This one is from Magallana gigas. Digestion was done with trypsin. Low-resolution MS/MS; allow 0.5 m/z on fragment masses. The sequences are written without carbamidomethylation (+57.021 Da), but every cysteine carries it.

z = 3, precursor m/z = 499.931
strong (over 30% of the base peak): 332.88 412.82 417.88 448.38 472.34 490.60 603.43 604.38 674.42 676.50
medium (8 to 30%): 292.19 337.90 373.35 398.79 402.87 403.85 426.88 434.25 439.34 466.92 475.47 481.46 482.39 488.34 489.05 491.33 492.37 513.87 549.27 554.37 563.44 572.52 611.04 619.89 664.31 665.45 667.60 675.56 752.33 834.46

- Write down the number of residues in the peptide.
  13 residues.

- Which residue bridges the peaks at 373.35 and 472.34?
  The two peaks differ by 98.99; this matches valine (V), residue mass 99.07.

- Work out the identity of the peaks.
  [(373.35, "y(3)+ +IIK"), (472.34, "y(4)+ +V"), (603.43, "y(5)+ +M"), (674.42, "y(6)+ +A"), (337.90, "y(6)++"), (834.46, "y(7)+ +C"), (417.88, "y(7)++"), (475.47, "y(8)++ +D"), (292.19, "b(2)+ +YK"), (549.27, "b(5)+ +GSL"), (664.31, "b(6)+ +D"), (332.88, "b(6)++"), (412.82, "b(7)++ +C"), (448.38, "b(8)++ +A"), (513.87, "b(9)++ +M"), (563.44, "b(10)++ +V"), (619.89, "b(11)++ +I"), (676.50, "b(12)++ +I"), (439.34, "b(8)-H2O++"), (554.37, "b(10)-H2O++"), (604.38, "y(5)+ iso1"), (665.45, "b(6)+ iso1"), (675.56, "y(6)+ iso1")]

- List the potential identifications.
  YKGSLDCAMVIIK
Match probability: 99%
Not ruled out: none in contention

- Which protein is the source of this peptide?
  ADP/ATP translocase (CGI_10025401, K1R0Y9), residues 249 to 261; number of other genes with the same peptide: 4.

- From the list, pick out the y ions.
  y3, y4, y5, y6, y7 and y8.